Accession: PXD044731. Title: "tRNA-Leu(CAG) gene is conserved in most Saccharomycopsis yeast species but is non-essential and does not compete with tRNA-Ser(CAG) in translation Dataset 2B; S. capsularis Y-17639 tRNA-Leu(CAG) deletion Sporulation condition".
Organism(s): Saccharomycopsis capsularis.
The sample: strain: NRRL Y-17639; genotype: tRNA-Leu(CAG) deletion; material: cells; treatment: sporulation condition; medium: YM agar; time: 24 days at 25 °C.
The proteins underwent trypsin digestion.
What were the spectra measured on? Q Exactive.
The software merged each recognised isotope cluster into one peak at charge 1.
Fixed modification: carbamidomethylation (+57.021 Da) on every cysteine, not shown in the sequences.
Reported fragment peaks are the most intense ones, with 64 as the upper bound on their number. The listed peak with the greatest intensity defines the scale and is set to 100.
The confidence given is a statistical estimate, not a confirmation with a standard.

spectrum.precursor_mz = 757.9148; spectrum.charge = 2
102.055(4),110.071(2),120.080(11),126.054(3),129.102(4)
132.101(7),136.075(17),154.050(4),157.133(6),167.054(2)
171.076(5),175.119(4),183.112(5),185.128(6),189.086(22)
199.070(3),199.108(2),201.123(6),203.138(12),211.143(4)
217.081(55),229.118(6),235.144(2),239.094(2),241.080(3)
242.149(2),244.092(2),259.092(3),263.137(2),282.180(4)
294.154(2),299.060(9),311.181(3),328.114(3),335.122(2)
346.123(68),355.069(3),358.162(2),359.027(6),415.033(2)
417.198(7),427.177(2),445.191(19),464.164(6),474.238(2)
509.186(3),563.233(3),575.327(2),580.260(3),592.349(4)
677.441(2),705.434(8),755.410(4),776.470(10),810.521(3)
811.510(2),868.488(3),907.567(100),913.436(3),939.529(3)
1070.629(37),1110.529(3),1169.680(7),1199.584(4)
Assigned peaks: 907.567 y9, 346.123 b3, 217.081 b2, 1070.629 y10, 189.086 a2, 445.191 b4, 136.075 imm Y, 203.138 y2, 417.198 a4, 132.101 y1, 201.123 int. EV-CO, 229.118 int. EV, 185.128 y2-H2O, 282.180 int. PLA, 102.055 imm E, 211.143 int. PL, 241.080 int. EE-H2O, 328.114 b3-H2O, 259.092 int. EE, 311.181 int. PGR, 199.070 b2-H2O, 810.521 y8, 358.162 int. EEV, 263.137 int. VY, 427.177 b4-H2O, 235.144 int. VY-CO
Interpretation: SEEVYPGRPLAIAL (99%)
Mods: none
Formula: C69H111N17O21
Theoretical neutral mass: 1513.8140 Da
Precursor error: +0.7 ppm
Matched intensity: 73%
Protein match: Pyruvate kinase (DASC09_000290, A0AAV5QDD5)
Observed mass: 1513.815 Da
Cleavage: one end was not made by the enzyme